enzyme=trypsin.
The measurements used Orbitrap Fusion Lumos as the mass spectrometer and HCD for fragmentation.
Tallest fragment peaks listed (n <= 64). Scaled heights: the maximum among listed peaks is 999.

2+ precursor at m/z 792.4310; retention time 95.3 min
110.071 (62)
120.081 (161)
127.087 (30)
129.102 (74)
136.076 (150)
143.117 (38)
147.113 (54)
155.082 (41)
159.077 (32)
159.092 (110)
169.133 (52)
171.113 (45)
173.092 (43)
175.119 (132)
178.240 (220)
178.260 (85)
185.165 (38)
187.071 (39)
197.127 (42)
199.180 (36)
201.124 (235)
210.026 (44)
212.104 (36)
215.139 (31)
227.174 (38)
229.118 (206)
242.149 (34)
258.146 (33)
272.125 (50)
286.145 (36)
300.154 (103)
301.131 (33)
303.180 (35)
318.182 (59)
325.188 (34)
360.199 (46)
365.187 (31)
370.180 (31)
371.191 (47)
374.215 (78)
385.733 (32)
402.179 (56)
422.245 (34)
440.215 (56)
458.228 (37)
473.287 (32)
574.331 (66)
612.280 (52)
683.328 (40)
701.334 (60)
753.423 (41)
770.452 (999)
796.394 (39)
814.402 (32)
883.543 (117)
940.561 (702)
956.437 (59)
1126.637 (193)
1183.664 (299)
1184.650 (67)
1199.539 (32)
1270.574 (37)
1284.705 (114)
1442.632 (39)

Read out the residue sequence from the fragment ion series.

A precursor at m/z 792.4310 with charge 2+ means a neutral mass of 1582.847 Da.

y series read C-terminus first; origin at water plus a proton (19.018):
y1 175.119: +156.101 = R
y2 303.180: +128.061 = Q
y3 374.215: +71.035 = A
y4 473.287: +99.072 = V
y5 574.331: +101.044 = T
y7 770.452: +196.121 = a gap that could be P + V
y8 883.543: +113.091 = L/I
y9 940.561: +57.018 = G
y10 1126.637: +186.076 = W
y11 1183.664: +57.027 = G
y12 1284.705: +101.041 = T
From the last y ion to the intact peptide (MH+): 299.15 = a gap that could be L/I + W

Reading from the N-terminal end, the b series starts at a proton (1.007):
b2 229.118: +228.111 = a gap that could be D + L/I, or E + V, or M + P
b3 300.154: +71.036 = A
b5 458.228: +158.074 = a gap that could be A + S, or G + T
b7 701.334: +243.106 = a gap that could be D + K, or G + W
b8 814.402: +113.068 = L/I

Combined: <228.111>ATGWGL<196.121>TVAQR. These steps give only the mass of each gap. Read L as L or I.

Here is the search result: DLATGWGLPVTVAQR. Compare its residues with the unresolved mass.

228.111 = DL (calculated 228.111)
196.121 = PV (calculated 196.121)
Its calculated mass is 1582.847 Da, and the precursor gives 1582.847.

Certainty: 0.99
Fragment matches:
m/z 155.08: internal-AT-H2O
m/z 159.08: internal-TG
m/z 159.09: immonium W
m/z 169.13: internal-PV-CO
m/z 173.09: internal-AT
m/z 175.12: y1
m/z 197.13: internal-PV
m/z 201.12: a2
m/z 229.12: b2
m/z 300.15: b3
m/z 301.13: internal-GWG
m/z 303.18: y2
m/z 374.22: y3
m/z 385.73: y7 2+
m/z 402.18: internal-TGWG
m/z 440.22: b5-H2O
m/z 458.23: b5
m/z 473.29: y4
m/z 574.33: y5
m/z 683.33: b7-H2O
m/z 701.33: b7
m/z 753.42: y7-NH3
m/z 770.45: y7
m/z 796.39: b8-H2O
m/z 814.40: b8
m/z 883.54: y8
m/z 940.56: y9
m/z 1126.64: y10
m/z 1183.66: y11
m/z 1284.71: y12
Likely co-fragmented peptide: VAFVYVGPVGDAGWSWAHDQGR/3 at m/z 792.05, with b2 171.11, b3 318.18, y3 360.20, y8 956.44, y10 1199.54, y11 1270.57, y13 1442.63